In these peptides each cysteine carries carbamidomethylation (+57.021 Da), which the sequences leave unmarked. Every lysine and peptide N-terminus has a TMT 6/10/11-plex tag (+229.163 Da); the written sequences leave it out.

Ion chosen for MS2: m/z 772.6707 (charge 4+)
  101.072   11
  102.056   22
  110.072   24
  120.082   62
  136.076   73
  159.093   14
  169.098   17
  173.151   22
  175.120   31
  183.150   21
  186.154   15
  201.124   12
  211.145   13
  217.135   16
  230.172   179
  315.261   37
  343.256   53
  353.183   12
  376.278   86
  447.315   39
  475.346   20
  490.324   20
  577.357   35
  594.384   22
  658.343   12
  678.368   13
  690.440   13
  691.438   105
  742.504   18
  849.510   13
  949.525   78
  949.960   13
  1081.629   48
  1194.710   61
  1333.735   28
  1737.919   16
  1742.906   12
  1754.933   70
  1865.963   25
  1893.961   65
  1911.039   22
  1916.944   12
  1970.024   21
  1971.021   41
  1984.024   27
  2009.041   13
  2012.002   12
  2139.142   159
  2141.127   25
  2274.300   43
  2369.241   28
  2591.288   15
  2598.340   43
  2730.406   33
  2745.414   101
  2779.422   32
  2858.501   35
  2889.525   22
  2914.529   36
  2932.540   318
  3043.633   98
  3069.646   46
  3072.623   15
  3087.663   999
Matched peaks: none made
Best candidate: not identified
Observed mass: 3086.654 Da

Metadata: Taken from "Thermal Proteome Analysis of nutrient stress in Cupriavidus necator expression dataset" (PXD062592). This sample is of Cupriavidus necator H16 origin. Enzymatic digestion was performed using trypsin. Recorded on Q Exactive. Fragments with a clear isotope pattern were recalculated as singly charged ions.